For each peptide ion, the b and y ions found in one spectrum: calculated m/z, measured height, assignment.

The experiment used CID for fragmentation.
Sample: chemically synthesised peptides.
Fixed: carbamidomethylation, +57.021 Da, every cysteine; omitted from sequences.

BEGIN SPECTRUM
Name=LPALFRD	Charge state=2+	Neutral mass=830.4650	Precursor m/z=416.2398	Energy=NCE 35
211.144 ; intensité 8 [b2]
282.181 ; intensité 5 [b3]
311.171 ; intensité 1 [y5^2+]
349.721 ; intensité 5 [b6^2+]
359.698 ; intensité 100 [y6^2+]
395.265 ; intensité 6 [b4]
437.214 ; intensité 12 [y3]
550.298 ; intensité 7 [y4]
621.336 ; intensité 30 [y5]
718.388 ; intensité 10 [y6]
END SPECTRUM

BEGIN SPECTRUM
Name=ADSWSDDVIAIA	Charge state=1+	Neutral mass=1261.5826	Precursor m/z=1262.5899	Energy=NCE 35
662.242 ; intensité 2 [b6]
803.415 ; intensité 5 [y8]
876.337 ; intensité 12 [b8]
989.421 ; intensité 15 [b9]
1060.458 ; intensité 40 [b10]
1173.542 ; intensité 100 [b11]
END SPECTRUM

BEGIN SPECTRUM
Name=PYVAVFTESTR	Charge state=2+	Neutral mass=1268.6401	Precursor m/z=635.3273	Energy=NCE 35
261.123 ; intensité 37 [b2]
276.167 ; intensité 4 [y2]
360.192 ; intensité 33 [b3]
363.199 ; intensité 8 [y3]
431.229 ; intensité 40 [b4]
492.241 ; intensité 13 [y4]
505.269 ; intensité 2 [y9^2+]
530.297 ; intensité 49 [b5]
586.801 ; intensité 2 [y10^2+]
593.289 ; intensité 33 [y5]
677.366 ; intensité 21 [b6]
740.357 ; intensité 100 [y6]
778.413 ; intensité 6 [b7]
839.426 ; intensité 52 [y7]
907.456 ; intensité 6 [b8]
910.463 ; intensité 69 [y8]
994.488 ; intensité 3 [b9]
1009.531 ; intensité 60 [y9]
1172.595 ; intensité 5 [y10]
END SPECTRUM

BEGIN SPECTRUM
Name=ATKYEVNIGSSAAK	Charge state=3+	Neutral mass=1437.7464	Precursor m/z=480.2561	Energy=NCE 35
173.092 ; intensité 2 [b2]
301.187 ; intensité 5 [b3]
317.182 ; intensité 9 [y7^2+]
346.684 ; intensité 5 [b6^2+]
374.203 ; intensité 12 [y8^2+]
376.219 ; intensité 4 [y4]
403.706 ; intensité 13 [b7^2+]
423.738 ; intensité 3 [y9^2+]
460.248 ; intensité 22 [b8^2+]
463.251 ; intensité 12 [y5]
464.250 ; intensité 4 [b4]
488.759 ; intensité 4 [b9^2+]
520.273 ; intensité 100 [y6]
532.275 ; intensité 1 [b10^2+]
569.791 ; intensité 1 [y11^2+]
575.791 ; intensité 1 [b11^2+]
593.293 ; intensité 5 [b5]
633.357 ; intensité 27 [y7]
646.828 ; intensité 2 [b13^2+]
684.362 ; intensité 3 [y13^2+]
692.361 ; intensité 14 [b6]
747.400 ; intensité 8 [y8]
806.404 ; intensité 21 [b7]
END SPECTRUM

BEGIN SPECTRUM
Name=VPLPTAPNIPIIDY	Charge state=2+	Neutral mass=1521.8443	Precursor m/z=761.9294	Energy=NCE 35
297.108 ; intensité 10 [y2]
410.192 ; intensité 8 [y3]
508.313 ; intensité 1 [b5]
579.350 ; intensité 29 [b6]
620.329 ; intensité 72 [y5]
733.413 ; intensité 12 [y6]
790.446 ; intensité 2 [b8]
847.456 ; intensité 2 [y7]
903.530 ; intensité 100 [b9]
944.509 ; intensité 26 [y8]
1000.583 ; intensité 4 [b10]
1015.546 ; intensité 2 [y9]
1113.667 ; intensité 24 [b11]
1213.646 ; intensité 2 [y11]
1226.751 ; intensité 22 [b12]
1341.778 ; intensité 4 [b13]
END SPECTRUM

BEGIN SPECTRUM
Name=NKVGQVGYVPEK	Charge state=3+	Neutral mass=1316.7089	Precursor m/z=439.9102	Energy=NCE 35
147.113 ; intensité 2 [y1]
187.108 ; intensité 3 [y3^2+]
236.642 ; intensité 4 [y4^2+]
243.145 ; intensité 12 [b2]
264.150 ; intensité 9 [b5^2+]
276.155 ; intensité 2 [y2]
313.685 ; intensité 36 [b6^2+]
318.174 ; intensité 14 [y5^2+]
342.214 ; intensité 41 [b3]
346.684 ; intensité 59 [y6^2+]
373.208 ; intensité 70 [y3]
396.219 ; intensité 44 [y7^2+]
399.235 ; intensité 5 [b4]
423.727 ; intensité 32 [b8^2+]
460.248 ; intensité 3 [y8^2+]
472.277 ; intensité 42 [y4]
473.261 ; intensité 51 [b9^2+]
488.759 ; intensité 14 [y9^2+]
521.788 ; intensité 2 [b10^2+]
527.294 ; intensité 68 [b5]
538.293 ; intensité 4 [y10^2+]
586.309 ; intensité 9 [b11^2+]
602.340 ; intensité 28 [y11^2+]
626.362 ; intensité 31 [b6]
635.340 ; intensité 64 [y5]
683.383 ; intensité 10 [b7]
692.361 ; intensité 100 [y6]
791.430 ; intensité 8 [y7]
846.447 ; intensité 5 [b8]
END SPECTRUM

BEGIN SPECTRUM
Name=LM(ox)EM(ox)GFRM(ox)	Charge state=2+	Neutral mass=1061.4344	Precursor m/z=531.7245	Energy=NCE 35
166.053 ; intensité 20 [y1]
261.127 ; intensité 23 [b2]
322.154 ; intensité 25 [y2]
337.143 ; intensité 2 [y5^2+]
390.169 ; intensité 12 [b3]
401.665 ; intensité 7 [y6^2+]
449.202 ; intensité 37 [b7^2+]
469.223 ; intensité 9 [y3]
475.182 ; intensité 44 [y7^2+]
526.244 ; intensité 12 [y4]
537.205 ; intensité 2 [b4]
594.226 ; intensité 3 [b5]
673.280 ; intensité 23 [y5]
741.295 ; intensité 8 [b6]
802.322 ; intensité 100 [y6]
897.396 ; intensité 56 [b7]
949.358 ; intensité 4 [y7]
END SPECTRUM

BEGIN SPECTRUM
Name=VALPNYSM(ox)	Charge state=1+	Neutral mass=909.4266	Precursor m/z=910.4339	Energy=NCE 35
416.149 ; intensité 3 [y3]
495.293 ; intensité 1 [b5]
627.244 ; intensité 100 [y5]
658.356 ; intensité 15 [b6]
740.328 ; intensité 26 [y6]
745.388 ; intensité 7 [b7]
END SPECTRUM

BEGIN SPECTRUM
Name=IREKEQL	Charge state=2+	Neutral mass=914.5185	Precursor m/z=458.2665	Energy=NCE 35
260.160 ; intensité 3 [y2]
264.169 ; intensité 2 [b4^2+]
270.192 ; intensité 8 [b2]
328.690 ; intensité 7 [b5^2+]
392.719 ; intensité 22 [b6^2+]
399.235 ; intensité 7 [b3]
401.725 ; intensité 100 [y6^2+]
517.298 ; intensité 2 [y4]
527.330 ; intensité 21 [b4]
646.341 ; intensité 4 [y5]
656.373 ; intensité 15 [b5]
784.431 ; intensité 1 [b6]
802.442 ; intensité 2 [y6]
END SPECTRUM

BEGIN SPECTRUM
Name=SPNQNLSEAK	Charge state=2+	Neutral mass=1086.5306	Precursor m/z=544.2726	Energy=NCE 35
185.092 ; intensité 6 [b2]
218.150 ; intensité 31 [y2]
274.158 ; intensité 3 [y5^2+]
347.193 ; intensité 9 [y3]
427.194 ; intensité 13 [b4]
434.225 ; intensité 72 [y4]
452.230 ; intensité 60 [y8^2+]
500.757 ; intensité 100 [y9^2+]
654.321 ; intensité 16 [b6]
661.352 ; intensité 37 [y6]
741.353 ; intensité 2 [b7]
789.410 ; intensité 29 [y7]
870.395 ; intensité 22 [b8]
903.453 ; intensité 21 [y8]
941.432 ; intensité 3 [b9]
END SPECTRUM